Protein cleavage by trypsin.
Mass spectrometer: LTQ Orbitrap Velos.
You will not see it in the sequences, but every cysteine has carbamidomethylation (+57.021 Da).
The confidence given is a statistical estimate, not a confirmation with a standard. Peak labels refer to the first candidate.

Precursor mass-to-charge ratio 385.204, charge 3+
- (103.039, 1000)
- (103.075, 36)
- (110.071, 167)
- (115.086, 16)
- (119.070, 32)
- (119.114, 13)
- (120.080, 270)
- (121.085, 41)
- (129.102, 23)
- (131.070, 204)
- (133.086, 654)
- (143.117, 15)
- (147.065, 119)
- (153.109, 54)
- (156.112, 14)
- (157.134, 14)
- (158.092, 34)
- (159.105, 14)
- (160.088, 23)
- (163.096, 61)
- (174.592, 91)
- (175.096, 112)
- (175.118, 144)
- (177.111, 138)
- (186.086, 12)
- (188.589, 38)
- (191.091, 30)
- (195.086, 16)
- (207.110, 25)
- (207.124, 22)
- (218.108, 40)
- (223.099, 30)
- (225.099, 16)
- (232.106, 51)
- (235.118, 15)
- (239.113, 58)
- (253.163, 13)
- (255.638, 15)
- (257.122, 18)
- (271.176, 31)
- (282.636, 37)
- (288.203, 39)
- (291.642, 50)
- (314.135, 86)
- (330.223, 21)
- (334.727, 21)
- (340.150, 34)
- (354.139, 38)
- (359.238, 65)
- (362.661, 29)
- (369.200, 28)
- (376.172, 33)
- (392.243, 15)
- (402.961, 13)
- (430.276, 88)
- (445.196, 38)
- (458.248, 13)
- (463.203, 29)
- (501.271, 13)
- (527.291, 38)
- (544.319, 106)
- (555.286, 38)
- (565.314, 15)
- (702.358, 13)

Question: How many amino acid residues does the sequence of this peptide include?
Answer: Peptide length = 10 residues.

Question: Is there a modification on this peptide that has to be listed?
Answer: None to report.

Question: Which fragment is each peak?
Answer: {"y1 +R": 175.118, "y2 +L": 288.203, "y3 +A": 359.238, "y4 +A": 430.276, "y5 +N": 544.319, "y8++ +HSF": 458.248, "b2 +HT": 239.113, "b3 +H": 376.172, "b3++": 188.589, "b4 +S": 463.203, "b4++": 232.106, "b6++ +FN": 362.661, "y1-NH3": 158.092, "y2-NH3": 271.176, "y5-NH3": 527.291, "b4-H2O": 445.196, "b4-H2O++": 223.099, "internal NAA": 257.122, "imm(H)": 110.071, "imm(F)": 120.080, "imm(F) M+1": 121.085}

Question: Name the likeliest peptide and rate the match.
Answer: {"HTHSFNAALR": "very likely, 90%"}

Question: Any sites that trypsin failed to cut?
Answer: Count: 0.

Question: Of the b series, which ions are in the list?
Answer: b2, b3, b4 and b6.

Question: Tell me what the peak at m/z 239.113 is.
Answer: Ion b2 is the peak at m/z 239.113: the first 2 residues (HT), charge 1+.